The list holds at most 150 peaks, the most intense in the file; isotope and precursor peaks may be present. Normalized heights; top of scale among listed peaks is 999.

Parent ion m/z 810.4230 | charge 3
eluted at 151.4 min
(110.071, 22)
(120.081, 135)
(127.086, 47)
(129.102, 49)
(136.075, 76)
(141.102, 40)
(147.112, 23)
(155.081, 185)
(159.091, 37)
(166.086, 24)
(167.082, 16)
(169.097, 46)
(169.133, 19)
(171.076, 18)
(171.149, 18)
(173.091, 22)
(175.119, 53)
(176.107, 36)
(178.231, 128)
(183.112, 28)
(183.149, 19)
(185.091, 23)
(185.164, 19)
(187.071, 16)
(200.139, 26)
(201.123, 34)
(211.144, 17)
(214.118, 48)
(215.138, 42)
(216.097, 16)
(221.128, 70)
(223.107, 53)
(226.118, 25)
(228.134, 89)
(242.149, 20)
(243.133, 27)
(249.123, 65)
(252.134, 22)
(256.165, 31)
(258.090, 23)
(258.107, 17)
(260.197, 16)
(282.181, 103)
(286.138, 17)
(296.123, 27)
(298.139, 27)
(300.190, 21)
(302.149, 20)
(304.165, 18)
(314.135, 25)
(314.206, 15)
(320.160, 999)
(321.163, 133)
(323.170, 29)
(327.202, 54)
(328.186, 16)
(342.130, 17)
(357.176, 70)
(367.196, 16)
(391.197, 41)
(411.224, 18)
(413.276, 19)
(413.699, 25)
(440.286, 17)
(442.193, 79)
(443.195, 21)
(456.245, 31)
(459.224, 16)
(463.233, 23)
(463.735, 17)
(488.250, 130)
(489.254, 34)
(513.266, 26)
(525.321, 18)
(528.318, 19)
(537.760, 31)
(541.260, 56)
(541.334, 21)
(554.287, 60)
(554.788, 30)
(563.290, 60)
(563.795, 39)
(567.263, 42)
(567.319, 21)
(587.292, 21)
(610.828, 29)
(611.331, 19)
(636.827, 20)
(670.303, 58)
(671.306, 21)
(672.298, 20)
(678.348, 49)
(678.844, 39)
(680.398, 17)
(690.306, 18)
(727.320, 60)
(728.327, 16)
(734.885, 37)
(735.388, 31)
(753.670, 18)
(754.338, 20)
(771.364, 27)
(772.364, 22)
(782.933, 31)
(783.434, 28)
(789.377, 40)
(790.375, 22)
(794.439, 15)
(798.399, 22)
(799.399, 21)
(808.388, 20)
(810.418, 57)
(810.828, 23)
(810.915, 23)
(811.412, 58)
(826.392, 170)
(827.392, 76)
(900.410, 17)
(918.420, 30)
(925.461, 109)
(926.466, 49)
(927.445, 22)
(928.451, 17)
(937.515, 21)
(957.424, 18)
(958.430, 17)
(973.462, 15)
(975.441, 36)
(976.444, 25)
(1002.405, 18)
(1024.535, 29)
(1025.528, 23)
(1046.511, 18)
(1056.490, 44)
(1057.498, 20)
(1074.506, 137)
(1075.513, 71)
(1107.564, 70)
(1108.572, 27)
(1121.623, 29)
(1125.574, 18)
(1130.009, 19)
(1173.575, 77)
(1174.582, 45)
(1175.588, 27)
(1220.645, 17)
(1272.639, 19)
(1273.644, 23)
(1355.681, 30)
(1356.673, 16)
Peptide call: FTPSEQVEGVVVTLVNLEPAPGF [very high, 99%]
Mods: none | Formula: C112H173N25O35 | Monoisotopic mass: 2428.2526 Da | Mass error: -2.2 ppm | Bonds covered: 13 of 22 | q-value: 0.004 | Precursor neutral mass: 2428.247 Da | Termini: one end was not made by the enzyme | Order taken from the database: F1-T2, P3-Q6, T13-E18
Interpreted peaks:
320.160 → y3
155.081 → internal-PG
1074.506 → b10
120.081 → immonium F
321.163 → y3 isotope
488.250 → y5
282.181 → internal-VVT-H2O
228.134 → internal-QV
442.193 → internal-PSEQ
1173.575 → b11
1075.513 → b10 isotope
221.128 → a2
357.176 → internal-EQV
249.123 → b2
670.303 → internal-PSEQVE
810.418 → precursor³⁺
541.260 → internal-PSEQV
327.202 → internal-LVN
223.107 → y2
214.118 → internal-VN
127.086 → internal-PG-CO
169.097 → internal-PA
1174.582 → b11 isotope
1056.490 → b10-H2O
215.138 → internal-TL
391.197 → y4
141.102 → internal-PA-CO
789.377 → b7
975.441 → b9
201.123 → internal-VT
489.254 → y5 isotope
256.165 → internal-GVV
456.245 → internal-VNLE
1355.681 → b13-H2O
918.420 → b8
323.170 → internal-PAPG
183.112 → internal-VT-H2O
296.123 → internal-PSE-H2O
1175.588 → b11 2nd isotope
298.139 → internal-EPA
243.133 → internal-LE
771.364 → b7-H2O
200.139 → internal-QV-CO
226.118 → internal-APG
314.135 → internal-PSE
976.444 → b9 isotope
166.086 → y1
185.091 → internal-PS
1273.644 → b12 isotope
790.375 → b7 isotope
772.364 → b7-H2O isotope
671.306 → internal-PSEQVE isotope
443.195 → internal-PSEQ isotope
300.190 → internal-VVT
302.149 → y3-H2O
1057.498 → b10-H2O isotope
672.298 → b6-H2O
1272.639 → b12
413.276 → internal-VVTL
1046.511 → a10
411.224 → internal-LEPA
690.306 → b6
957.424 → b9-H2O
440.286 → internal-LVNL
286.138 → internal-TPS
900.410 → b8-H2O
258.107 → internal-EQ
958.430 → b9-H2O isotope
167.082 → internal-PS-H2O
1356.673 → b13-H2O isotope
187.071 → internal-EG
314.206 → internal-VTL

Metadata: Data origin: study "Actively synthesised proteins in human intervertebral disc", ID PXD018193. The sample was taken from Homo sapiens. Proteins were proteolysed with trypsin. Run on Orbitrap Fusion Lumos, fragmented with HCD.